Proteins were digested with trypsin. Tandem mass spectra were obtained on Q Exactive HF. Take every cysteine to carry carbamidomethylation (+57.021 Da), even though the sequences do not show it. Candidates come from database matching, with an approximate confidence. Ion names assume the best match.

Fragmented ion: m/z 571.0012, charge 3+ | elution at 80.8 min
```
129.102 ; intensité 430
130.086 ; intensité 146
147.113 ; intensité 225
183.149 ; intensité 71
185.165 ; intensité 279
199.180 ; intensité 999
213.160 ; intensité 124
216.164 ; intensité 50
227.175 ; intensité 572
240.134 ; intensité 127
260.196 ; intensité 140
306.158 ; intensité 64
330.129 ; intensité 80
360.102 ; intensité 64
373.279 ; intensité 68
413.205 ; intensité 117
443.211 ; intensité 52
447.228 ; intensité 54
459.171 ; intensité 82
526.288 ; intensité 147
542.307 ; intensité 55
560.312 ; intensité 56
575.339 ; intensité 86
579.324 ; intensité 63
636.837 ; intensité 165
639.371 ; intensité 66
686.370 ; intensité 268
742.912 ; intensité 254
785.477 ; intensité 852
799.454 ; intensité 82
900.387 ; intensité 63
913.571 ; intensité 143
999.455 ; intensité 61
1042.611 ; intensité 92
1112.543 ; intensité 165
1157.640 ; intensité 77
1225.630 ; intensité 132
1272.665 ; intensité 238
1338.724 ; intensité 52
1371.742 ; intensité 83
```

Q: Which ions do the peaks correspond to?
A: 129.102 = y1-H2O, 130.086 = y1-NH3, 147.113 = y1, 185.165 = internal IV-CO, 199.180 = a2, 213.160 = internal IV, 227.175 = b2, 260.196 = y2, 330.129 = internal VDD, 360.102 = internal DDE, 373.279 = y3, 413.205 = internal PISD, 443.211 = internal IVDD, 459.171 = internal VDDE, 526.288 = internal PISDI, 560.312 = b10-NH3^2, 575.339 = y5, 579.324 = y10^2, 636.837 = y11^2, 639.371 = internal PISDII, 686.370 = y12^2, 742.912 = y13^2, 785.477 = y7, 799.454 = y14^2, 913.571 = y8, 1042.611 = y9, 1157.640 = y10, 1272.665 = y11, 1338.724 = b12, 1371.742 = y12

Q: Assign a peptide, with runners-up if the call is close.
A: ILIVDDEKPISDIIK
Estimated confidence: near certain

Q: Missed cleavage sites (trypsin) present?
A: None present.

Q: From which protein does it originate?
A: Transcriptional regulatory protein WalR (covR, Q93MY4), residues 4 to 18.